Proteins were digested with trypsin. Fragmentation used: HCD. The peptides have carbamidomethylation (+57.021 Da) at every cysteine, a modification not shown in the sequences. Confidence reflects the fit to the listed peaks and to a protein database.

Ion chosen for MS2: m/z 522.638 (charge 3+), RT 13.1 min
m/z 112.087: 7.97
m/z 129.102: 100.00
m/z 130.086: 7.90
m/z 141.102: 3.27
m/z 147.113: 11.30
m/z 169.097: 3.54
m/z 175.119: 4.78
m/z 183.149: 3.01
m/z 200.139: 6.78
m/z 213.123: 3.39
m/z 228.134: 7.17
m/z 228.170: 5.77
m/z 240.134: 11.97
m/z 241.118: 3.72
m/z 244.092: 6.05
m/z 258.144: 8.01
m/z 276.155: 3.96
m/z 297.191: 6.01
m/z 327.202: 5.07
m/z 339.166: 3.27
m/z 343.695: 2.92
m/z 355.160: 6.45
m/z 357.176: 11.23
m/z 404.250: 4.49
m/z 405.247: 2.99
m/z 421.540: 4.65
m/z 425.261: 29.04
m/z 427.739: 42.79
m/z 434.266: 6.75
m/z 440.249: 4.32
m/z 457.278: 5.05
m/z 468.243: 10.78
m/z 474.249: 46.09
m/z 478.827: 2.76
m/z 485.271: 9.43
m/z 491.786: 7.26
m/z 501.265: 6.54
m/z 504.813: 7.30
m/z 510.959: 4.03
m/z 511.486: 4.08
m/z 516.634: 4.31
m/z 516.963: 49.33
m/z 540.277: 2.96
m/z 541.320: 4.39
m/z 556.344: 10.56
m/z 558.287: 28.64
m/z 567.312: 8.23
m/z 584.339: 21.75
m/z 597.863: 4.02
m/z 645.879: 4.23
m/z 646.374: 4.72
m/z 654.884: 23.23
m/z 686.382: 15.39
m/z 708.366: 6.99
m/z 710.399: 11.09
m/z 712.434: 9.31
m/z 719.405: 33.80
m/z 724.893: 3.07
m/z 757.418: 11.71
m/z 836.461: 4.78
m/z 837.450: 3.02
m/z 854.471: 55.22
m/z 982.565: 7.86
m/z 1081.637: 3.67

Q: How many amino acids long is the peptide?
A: It has 14 residues.

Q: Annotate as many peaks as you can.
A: y1-H2O = 129.102 | y8 = 854.471 | parent-NH3+++ = 516.963 | y8++ = 427.739 | y13++ = 719.405 | y5 = 558.287 | y12++ = 654.884 | b5 = 584.339 | y6 = 686.382 | b2-H2O = 240.134 | y7 = 757.418 | y1 = 147.113 | int. ENI = 357.176 | b13++ = 710.399 | b4-NH3 = 468.243 | a5 = 556.344 | b4 = 485.271 | b6 = 712.434 | b5-NH3 = 567.312 | b2 = 258.144 | y1-NH3 = 130.086 | y9 = 982.565 | b9++ = 504.813 | y9++ = 491.786 | int. NI = 228.134 | int. AK = 200.139 | y4 = 501.265 | b3-NH3 = 355.160 | int. EN = 244.092 | int. KPA = 297.191 | int. VK = 228.170 | int. NIV = 327.202 | a4 = 457.278 | y8-H2O = 836.461 | y12-NH3++ = 646.374 | y10++ = 541.320 | parent-H2O+++ = 516.634 | b12++ = 645.879 | y11++ = 597.863 | y2 = 276.155 | b2-NH3 = 241.118 | y10 = 1081.637 | int. PA = 169.097 | int. PA-CO = 141.102 | int. ENI-H2O = 339.166 | y8-NH3 = 837.450 | b7++ = 405.247 | y5-H2O = 540.277 | y6++ = 343.695

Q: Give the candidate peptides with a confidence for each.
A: KENIVKPAKGPQEK, 99%